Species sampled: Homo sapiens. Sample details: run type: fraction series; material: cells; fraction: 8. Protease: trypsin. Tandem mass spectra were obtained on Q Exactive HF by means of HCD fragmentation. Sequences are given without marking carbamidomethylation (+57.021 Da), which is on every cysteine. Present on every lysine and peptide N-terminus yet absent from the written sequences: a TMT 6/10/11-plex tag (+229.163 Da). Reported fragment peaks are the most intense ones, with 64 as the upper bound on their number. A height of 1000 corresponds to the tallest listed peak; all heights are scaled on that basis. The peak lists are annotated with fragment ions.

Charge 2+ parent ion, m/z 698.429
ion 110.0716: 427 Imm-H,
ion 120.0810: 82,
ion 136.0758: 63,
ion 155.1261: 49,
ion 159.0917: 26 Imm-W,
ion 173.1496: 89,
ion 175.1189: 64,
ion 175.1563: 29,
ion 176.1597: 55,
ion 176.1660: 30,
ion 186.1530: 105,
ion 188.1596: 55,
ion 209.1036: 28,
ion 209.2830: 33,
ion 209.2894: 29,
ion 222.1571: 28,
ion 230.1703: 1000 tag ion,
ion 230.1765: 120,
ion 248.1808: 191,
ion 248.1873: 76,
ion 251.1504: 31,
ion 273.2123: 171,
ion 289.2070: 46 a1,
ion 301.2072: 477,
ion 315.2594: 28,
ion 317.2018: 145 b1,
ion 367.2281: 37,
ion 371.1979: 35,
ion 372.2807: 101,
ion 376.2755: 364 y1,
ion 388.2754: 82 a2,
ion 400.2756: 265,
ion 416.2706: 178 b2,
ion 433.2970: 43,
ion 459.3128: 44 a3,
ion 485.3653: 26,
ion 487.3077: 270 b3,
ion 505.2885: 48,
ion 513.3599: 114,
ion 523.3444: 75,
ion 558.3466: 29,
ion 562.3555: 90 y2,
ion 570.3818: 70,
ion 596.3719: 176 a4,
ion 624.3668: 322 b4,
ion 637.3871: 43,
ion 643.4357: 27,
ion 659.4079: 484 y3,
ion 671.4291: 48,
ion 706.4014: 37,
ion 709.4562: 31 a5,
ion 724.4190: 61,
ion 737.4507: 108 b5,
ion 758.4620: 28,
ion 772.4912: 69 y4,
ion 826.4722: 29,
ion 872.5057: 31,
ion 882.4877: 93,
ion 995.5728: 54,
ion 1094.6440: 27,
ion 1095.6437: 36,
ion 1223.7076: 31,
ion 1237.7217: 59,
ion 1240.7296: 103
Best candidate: SVAHLPWK (very strong)
Theoretical neutral mass: 1394.8440 Da; Bonds covered: 7 of 7; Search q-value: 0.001; Taxon: Homo sapiens; Measured neutral mass: 1394.843 Da; Residues whose order the peaks leave open: none